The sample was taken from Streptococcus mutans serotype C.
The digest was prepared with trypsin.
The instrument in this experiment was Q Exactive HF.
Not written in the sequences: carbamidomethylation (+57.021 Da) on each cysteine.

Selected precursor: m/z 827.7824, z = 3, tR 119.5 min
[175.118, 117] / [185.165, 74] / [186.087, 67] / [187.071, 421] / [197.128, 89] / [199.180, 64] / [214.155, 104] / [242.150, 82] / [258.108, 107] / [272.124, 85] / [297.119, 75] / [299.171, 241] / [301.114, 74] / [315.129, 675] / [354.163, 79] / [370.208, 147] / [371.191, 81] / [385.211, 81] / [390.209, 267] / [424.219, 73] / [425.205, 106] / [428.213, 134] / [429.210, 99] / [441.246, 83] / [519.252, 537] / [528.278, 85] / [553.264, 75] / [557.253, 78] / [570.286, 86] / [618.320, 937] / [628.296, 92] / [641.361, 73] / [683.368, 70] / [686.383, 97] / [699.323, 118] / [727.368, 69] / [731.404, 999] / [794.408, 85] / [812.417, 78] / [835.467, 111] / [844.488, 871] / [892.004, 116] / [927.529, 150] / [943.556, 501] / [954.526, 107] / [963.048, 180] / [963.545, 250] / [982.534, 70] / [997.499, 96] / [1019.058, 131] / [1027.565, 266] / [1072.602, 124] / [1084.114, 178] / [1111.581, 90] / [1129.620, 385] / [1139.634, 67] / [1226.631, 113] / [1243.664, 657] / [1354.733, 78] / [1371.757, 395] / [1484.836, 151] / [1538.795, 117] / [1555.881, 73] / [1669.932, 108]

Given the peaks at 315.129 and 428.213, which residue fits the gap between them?
With a residue mass of 113.084, leucine or isoleucine (L/I) matches the gap of 113.084.

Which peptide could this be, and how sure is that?
GEQLEAAINALKNGEVLLVENTR
How sure: 99%
Other contenders: n/a

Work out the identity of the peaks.
mz,ion
175.118,y1+
390.209,y3+
519.252,y4+
618.320,y5+
731.404,y6+
844.488,y7+
943.556,y8+
1072.602,y9+
1129.620,y10+
1243.664,y11+
1371.757,y12+
686.383,y12++
1484.836,y13+
1555.881,y14+
1669.932,y15+
835.467,y15++
892.004,y16++
927.529,y17++
963.048,y18++
1027.565,y19++
1084.114,y20++
187.071,b2+
315.129,b3+
428.213,b4+
557.253,b5+
628.296,b6+
699.323,b7+
812.417,b8+
997.499,b10+
1538.795,b15+
1226.631,y11-NH3+
1354.733,y12-NH3+
954.526,y18-NH3++
1019.058,y19-NH3++
1139.634,y21-NH3++
297.119,b3-H2O+
794.408,b8-H2O+
186.087,int NA
214.155,int QL-CO
242.150,int QL
258.108,int EQ
272.124,int EAA
299.171,int AIN
301.114,int NGE
370.208,int AAIN
371.191,int EQL
429.210,int KNGE
963.545,y18++ isotope

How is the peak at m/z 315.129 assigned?
Identity of m/z 315.129: b3+ - the first 3 residues (GEQ), charge 1+.

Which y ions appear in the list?
y1, y3, y4, y5, y6, y7, y8, y9, y10, y11, y12, y13, y14, y15, y16, y17, y18, y19 and y20.